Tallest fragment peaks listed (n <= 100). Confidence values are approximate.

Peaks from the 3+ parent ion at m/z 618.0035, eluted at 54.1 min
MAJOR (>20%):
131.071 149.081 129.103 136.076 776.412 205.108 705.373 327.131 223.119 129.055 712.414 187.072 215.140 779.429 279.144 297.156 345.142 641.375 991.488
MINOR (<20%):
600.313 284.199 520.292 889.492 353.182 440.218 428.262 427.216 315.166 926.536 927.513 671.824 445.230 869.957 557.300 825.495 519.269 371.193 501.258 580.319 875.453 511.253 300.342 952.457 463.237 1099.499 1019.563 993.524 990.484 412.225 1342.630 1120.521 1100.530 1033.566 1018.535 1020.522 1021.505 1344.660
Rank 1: IGILIDKFEEHEGPVR
Match confidence: 90%
PTMs: none | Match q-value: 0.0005 | Protein match: Coatomer alpha subunit, putative (PF3D7_0606700, C6KSR5) | Position in protein: 40-55 | Protein's organism: Plasmodium falciparum | Order not fixed by the main ion series: G2-I3, D6-K7, E9-H11, G13-R16
Identified fragments: 284.199 -> b3; 428.262 -> y4; 557.300 -> y5; 671.824 -> y11 2+; 869.957 -> y15 2+; 952.457 -> y8; 1099.499 -> y9; 1342.630 -> y11

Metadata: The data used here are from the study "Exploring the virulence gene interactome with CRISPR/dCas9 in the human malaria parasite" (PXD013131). Sample: Plasmodium falciparum 3D7. Proteolytic enzyme: trypsin. Fragmentation: HCD; instrument: Q Exactive HF-X.